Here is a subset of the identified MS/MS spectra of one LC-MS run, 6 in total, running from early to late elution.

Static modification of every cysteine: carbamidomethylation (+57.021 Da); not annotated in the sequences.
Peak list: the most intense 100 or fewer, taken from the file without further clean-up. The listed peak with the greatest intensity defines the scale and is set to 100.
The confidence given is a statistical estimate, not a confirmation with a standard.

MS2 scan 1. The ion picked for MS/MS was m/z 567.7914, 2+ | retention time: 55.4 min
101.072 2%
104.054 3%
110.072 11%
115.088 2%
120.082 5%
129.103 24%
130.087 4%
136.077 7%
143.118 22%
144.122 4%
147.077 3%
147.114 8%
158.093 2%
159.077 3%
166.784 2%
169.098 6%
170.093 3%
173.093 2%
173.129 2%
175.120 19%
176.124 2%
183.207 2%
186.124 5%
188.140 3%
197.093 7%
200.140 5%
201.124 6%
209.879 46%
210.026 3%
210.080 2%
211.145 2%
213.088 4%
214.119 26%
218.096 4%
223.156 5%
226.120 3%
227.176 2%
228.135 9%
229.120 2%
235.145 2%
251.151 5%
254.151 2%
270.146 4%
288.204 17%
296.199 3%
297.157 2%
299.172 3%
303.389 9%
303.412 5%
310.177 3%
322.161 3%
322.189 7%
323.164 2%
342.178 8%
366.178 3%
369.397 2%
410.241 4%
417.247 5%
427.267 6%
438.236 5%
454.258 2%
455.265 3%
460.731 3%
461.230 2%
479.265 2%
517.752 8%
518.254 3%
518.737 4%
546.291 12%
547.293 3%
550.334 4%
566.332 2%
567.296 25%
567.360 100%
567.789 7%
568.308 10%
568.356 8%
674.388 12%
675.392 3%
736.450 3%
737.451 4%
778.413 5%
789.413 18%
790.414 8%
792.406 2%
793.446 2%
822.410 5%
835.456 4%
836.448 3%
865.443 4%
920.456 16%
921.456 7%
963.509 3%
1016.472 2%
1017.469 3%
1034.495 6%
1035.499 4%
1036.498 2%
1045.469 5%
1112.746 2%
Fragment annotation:
* 104.054 = imm(M)
* 158.093 = y1-NH3
* 175.120 = y1
* 176.124 = y1 13C
* 186.124 = a2
* 197.093 = b2-NH3
* 214.119 = b2
* 288.204 = y2
* 417.247 = y3
* 460.731 = y7^2+
* 461.230 = y7^2+ 13C
* 517.752 = y8^2+
* 518.254 = y8^2+ 13C
* 546.291 = y4
* 547.293 = y4 13C
* 674.388 = y5
* 675.392 = y5 13C
* 789.413 = y6
* 790.414 = y6 13C
* 920.456 = y7
* 921.456 = y7 13C
* 1017.469 = y8-NH3
* 1034.495 = y8
* 1035.499 = y8 13C
* 1036.498 = y8 13C2
Proposed peptide: VNMDKEELR picked at isotope +1 (prob. 99%)
Calculated monoisotopic mass: 1132.5547 Da
Intensity explained: 28%
Bonds covered: 8 of 8

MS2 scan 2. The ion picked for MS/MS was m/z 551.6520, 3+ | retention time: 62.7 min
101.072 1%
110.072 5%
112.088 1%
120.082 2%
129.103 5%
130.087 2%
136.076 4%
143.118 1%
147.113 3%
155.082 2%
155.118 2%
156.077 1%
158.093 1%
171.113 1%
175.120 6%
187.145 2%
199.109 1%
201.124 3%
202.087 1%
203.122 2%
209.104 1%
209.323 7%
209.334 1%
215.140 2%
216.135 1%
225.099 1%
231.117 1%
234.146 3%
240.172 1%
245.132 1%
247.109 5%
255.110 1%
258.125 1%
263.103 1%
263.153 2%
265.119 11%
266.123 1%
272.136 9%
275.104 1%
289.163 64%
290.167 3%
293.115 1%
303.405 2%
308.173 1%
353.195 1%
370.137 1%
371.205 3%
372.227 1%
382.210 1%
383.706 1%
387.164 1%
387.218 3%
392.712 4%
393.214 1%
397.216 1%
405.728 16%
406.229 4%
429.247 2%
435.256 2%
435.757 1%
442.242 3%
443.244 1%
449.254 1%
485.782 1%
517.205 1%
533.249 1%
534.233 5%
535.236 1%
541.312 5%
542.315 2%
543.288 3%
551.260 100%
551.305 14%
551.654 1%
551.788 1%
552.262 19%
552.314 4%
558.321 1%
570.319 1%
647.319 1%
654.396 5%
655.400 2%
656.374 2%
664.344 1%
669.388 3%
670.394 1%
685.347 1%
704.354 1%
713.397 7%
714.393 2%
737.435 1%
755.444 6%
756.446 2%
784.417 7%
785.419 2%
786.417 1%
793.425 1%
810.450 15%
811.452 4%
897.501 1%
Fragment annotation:
* 110.072 = imm(H)
* 112.088 = imm(R-NH3)
* 129.103 = y1-H2O
* 130.087 = y1-NH3
* 147.113 = y1
* 203.122 = a2
* 216.135 = y2-H2O
* 231.117 = b2
* 234.146 = y2
* 308.173 = internal-VAH
* 353.195 = y3-H2O
* 371.205 = y3
* 383.706 = b7-H2O^2+
* 387.218 = b3
* 392.712 = b7^2+
* 393.214 = b7^2+ 13C
* 442.242 = y4
* 443.244 = y4 13C
* 449.254 = b8^2+
* 541.312 = y5
* 542.315 = y5 13C
* 654.396 = y6
* 655.400 = y6 13C
* 669.388 = b6
* 670.394 = b6 13C
* 737.435 = y7-H2O
* 755.444 = y7
* 756.446 = y7 13C
* 784.417 = b7
* 785.419 = b7 13C
* 786.417 = b7 13C2
* 897.501 = b8
Proposed peptide: VMRPGKDITLVAHSK picked at isotope +1 (prob. 99%)
Calculated monoisotopic mass: 1650.9239 Da
Intensity explained: 18%
Bonds covered: 11 of 14

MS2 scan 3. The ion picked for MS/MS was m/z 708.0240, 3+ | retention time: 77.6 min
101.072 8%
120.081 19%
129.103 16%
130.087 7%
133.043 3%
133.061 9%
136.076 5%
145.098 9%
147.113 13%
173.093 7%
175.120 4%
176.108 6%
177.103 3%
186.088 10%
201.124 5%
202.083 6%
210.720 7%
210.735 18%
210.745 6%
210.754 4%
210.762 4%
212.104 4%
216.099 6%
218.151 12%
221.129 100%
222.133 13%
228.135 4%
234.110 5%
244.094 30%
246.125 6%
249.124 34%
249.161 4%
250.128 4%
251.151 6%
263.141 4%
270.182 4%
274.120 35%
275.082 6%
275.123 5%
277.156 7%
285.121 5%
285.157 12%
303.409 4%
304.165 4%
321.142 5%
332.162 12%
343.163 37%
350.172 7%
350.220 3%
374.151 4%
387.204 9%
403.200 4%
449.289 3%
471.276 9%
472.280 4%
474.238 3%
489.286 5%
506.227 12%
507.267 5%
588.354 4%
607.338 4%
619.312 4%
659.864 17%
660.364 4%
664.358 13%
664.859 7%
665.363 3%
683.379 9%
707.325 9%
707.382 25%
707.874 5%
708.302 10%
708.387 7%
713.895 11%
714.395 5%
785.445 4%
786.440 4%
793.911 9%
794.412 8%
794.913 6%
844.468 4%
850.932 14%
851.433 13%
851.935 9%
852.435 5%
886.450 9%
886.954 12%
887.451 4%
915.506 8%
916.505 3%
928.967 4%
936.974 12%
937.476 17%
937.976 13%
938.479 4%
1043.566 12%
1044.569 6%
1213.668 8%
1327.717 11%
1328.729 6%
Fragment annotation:
* 101.072 = imm(Q)
* 120.081 = imm(F)
* 129.103 = y1-H2O
* 130.087 = y1-NH3
* 133.043 = imm(C(cam))
* 145.098 = internal-TA-CO
* 147.113 = y1
* 173.093 = internal-TA
* 186.088 = internal-AN
* 201.124 = y2-NH3
* 216.099 = internal-EN-CO
* 218.151 = y2
* 221.129 = a2
* 222.133 = a2 13C
* 228.135 = internal-NI
* 244.094 = internal-EN
* 249.124 = b2
* 250.128 = b2 13C
* 275.082 = internal-NC
* 285.157 = internal-NGI
* 332.162 = b3-H2O
* 350.172 = b3
* 374.151 = internal-NCV
* 403.200 = b4-H2O
* 607.338 = y11^2+
* 664.358 = y12^2+
* 664.859 = y12^2+ 13C
* 665.363 = y12^2+ 13C2
* 713.895 = y13^2+
* 714.395 = y13^2+ 13C
* 793.911 = y14^2+
* 794.412 = y14^2+ 13C
* 794.913 = y14^2+ 13C2
* 844.468 = y7
* 850.932 = y15^2+
* 851.433 = y15^2+ 13C
* 851.935 = y15^2+ 13C2
* 852.435 = y15^2+ 13C3
* 886.450 = y16^2+
* 886.954 = y16^2+ 13C
* 887.451 = y16^2+ 13C2
* 915.506 = y8
* 916.505 = y8 13C
* 936.974 = y17^2+
* 937.476 = y17^2+ 13C
* 937.976 = y17^2+ 13C2
* 938.479 = y17^2+ 13C3
* 1043.566 = y9
* 1044.569 = y9 13C
* 1213.668 = y11
* 1327.717 = y12
* 1328.729 = y12 13C
Proposed peptide: TFTANCVNGIQANRENIAK picked at isotope +1 (prob. 99%)
Calculated monoisotopic mass: 2120.0433 Da
Intensity explained: 62%
Bonds covered: 12 of 18

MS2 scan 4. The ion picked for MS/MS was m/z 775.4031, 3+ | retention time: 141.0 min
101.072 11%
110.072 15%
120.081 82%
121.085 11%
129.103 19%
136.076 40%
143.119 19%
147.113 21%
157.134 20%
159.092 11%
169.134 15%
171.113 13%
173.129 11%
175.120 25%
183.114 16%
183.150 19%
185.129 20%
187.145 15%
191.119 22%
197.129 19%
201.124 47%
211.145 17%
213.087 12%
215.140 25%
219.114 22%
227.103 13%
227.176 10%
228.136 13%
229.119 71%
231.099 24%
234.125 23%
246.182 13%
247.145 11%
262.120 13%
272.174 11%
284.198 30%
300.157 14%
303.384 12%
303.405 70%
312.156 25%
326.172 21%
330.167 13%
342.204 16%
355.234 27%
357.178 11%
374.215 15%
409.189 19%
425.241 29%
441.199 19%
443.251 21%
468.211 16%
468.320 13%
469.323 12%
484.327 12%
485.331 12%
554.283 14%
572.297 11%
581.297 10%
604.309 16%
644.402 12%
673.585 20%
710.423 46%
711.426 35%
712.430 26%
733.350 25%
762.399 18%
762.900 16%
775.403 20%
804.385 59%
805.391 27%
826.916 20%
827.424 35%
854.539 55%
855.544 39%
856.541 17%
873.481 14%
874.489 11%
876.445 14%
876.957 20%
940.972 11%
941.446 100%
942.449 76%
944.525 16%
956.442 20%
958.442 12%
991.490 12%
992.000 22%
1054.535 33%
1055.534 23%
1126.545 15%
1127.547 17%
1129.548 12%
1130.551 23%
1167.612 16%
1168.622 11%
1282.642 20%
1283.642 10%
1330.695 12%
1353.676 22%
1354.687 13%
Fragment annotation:
* 101.072 = imm(Q)
* 110.072 = imm(H)
* 175.120 = y1
* 201.124 = a2
* 229.119 = b2
* 300.157 = internal-EGL
* 312.156 = internal-DLT-H2O
* 330.167 = internal-DLT
* 342.204 = b3
* 357.178 = internal-GLAD
* 374.215 = y3
* 425.241 = b4-H2O
* 443.251 = b4
* 554.283 = b5-H2O
* 572.297 = b5
* 604.309 = y5
* 733.350 = y6
* 762.399 = y14^2+
* 762.900 = y14^2+ 13C
* 804.385 = y7
* 805.391 = y7 13C
* 826.916 = y15^2+
* 827.424 = y15^2+ 13C
* 876.445 = y16^2+
* 940.972 = y17^2+
* 941.446 = y8
* 942.449 = y8 13C
* 991.490 = y18^2+
* 992.000 = y18^2+ 13C
* 1054.535 = y9
* 1055.534 = y9 13C
* 1167.612 = y10
* 1168.622 = y10 13C
* 1282.642 = y11
* 1283.642 = y11 13C
* 1353.676 = y12
* 1354.687 = y12 13C
Proposed peptide: LDLTEVEGLADLIHAETEAQR picked at isotope +1 (prob. 99%)
Calculated monoisotopic mass: 2322.1703 Da
Intensity explained: 42%
Bonds covered: 16 of 20

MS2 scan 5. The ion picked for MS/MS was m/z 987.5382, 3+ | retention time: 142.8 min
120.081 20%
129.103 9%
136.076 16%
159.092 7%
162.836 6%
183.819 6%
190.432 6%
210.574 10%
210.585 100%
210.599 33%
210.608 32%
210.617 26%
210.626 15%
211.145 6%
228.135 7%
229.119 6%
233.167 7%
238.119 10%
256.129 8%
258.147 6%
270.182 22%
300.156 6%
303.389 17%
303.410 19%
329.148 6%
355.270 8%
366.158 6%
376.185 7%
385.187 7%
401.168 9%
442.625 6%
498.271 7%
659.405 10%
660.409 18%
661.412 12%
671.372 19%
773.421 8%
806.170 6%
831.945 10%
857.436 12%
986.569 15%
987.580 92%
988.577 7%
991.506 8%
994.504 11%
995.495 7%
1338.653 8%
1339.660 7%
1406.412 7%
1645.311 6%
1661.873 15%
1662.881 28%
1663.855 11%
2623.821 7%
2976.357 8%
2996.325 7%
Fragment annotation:
* 120.081 = imm(F)
* 129.103 = a2
* 270.182 = b3
* 376.185 = y3
* 671.372 = y6
* 857.436 = y8
* 994.504 = y9
* 1338.653 = y12
* 1339.660 = y12 13C
* 1661.873 = y15
* 1662.881 = y15 13C
Proposed peptide: VGLLDGDIFGPTIPLLMNVHGEPVVNDK picked at isotope +1 (prob. 90%)
Calculated monoisotopic mass: 2958.5525 Da
Intensity explained: 20%
Bonds covered: 7 of 27

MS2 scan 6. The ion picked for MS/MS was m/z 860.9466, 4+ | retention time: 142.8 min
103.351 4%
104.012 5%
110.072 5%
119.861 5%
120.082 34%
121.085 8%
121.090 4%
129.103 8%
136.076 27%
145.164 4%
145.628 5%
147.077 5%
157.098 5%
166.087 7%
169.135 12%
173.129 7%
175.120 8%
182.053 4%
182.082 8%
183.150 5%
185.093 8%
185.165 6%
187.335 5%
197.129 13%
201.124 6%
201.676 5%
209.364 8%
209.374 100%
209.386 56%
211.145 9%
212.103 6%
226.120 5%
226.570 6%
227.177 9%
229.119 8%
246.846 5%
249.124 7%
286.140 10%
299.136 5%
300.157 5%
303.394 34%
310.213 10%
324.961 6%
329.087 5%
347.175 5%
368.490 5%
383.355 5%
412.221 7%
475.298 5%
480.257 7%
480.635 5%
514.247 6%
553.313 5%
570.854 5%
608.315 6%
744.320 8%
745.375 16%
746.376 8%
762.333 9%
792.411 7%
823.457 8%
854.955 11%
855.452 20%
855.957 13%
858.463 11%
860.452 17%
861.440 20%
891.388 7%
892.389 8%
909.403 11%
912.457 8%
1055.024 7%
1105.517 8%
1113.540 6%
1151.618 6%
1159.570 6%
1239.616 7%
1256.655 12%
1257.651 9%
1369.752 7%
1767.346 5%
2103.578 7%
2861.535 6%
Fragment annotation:
* 110.072 = imm(H)
* 120.082 = imm(F)
* 121.085 = imm(F) 13C
* 175.120 = y1
* 226.120 = internal-PAG
* 249.124 = a2
* 286.140 = internal-SPT
* 310.213 = internal-PVL
* 480.257 = y4
* 608.315 = y5
* 744.320 = b7-H2O
* 745.375 = y6
* 746.376 = y6 13C
* 762.333 = b7
* 854.955 = y16^2+
* 855.452 = y16^2+ 13C
* 855.957 = y16^2+ 13C2
* 858.463 = y7
* 891.388 = b8-H2O
* 892.389 = b8-H2O 13C
* 909.403 = b8
* 912.457 = y17^2+
* 1055.024 = y20^2+
* 1105.517 = b10
* 1239.616 = y11-NH3
* 1256.655 = y11
* 1257.651 = y11 13C
* 1369.752 = y12
Proposed peptide: EFSPTEAFPVLLGDIDPAGNLNANVIHQFSAR picked at isotope +1 (prob. 90%)
Calculated monoisotopic mass: 3438.7208 Da
Intensity explained: 33%
Bonds covered: 13 of 31

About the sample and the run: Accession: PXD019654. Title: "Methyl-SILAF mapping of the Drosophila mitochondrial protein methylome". The sample was sourced from Drosophila melanogaster. The study maps mitochondrial protein methylation in Drosophila larvae using stable isotope labelling of amino acids in flies (methyl-SILAF) on holidic food. These runs appear to test whether folate species contribute methyl groups to proteins: larvae were fed heavy-labelled serine and total lysates were compared with a background run. For digestion, trypsin was used. Dissociation method: HCD.